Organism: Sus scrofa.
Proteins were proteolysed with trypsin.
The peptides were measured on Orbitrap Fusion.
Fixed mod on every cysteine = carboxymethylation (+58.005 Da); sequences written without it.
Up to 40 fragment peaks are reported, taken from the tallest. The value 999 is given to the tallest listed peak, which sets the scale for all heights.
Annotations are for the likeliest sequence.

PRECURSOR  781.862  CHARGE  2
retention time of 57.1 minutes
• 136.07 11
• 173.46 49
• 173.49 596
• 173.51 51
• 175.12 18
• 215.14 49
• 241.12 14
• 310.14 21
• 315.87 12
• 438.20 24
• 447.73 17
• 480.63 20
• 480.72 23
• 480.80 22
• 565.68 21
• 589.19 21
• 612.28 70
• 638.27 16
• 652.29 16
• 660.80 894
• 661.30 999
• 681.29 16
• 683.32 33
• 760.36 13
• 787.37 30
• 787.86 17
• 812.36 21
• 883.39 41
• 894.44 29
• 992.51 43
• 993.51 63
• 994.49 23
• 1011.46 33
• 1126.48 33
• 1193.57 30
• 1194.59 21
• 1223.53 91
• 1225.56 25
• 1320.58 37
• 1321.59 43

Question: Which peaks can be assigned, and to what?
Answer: {"661.30": "y11++ isotope", "660.80": "y11++", "1223.53": "y10", "612.28": "y10++", "215.14": "a2", "1321.59": "y11 isotope", "883.39": "y7", "1320.58": "y11", "1126.48": "y9", "683.32": "y5", "1011.46": "y8", "438.20": "internal PPDQ", "310.14": "internal PPD", "812.36": "y6", "175.12": "y1", "638.27": "internal PPDQAE", "136.07": "imm. Y"}

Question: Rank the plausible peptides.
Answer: ELPPDQAEYCIAR (0.99)

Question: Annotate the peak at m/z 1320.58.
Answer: m/z: 1320.58 | Ion: y11 | Description: the last 11 residues (PPDQAEYCIAR), charge 1+

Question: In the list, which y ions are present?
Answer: y1, y5, y6, y7, y8, y9, y10 and y11.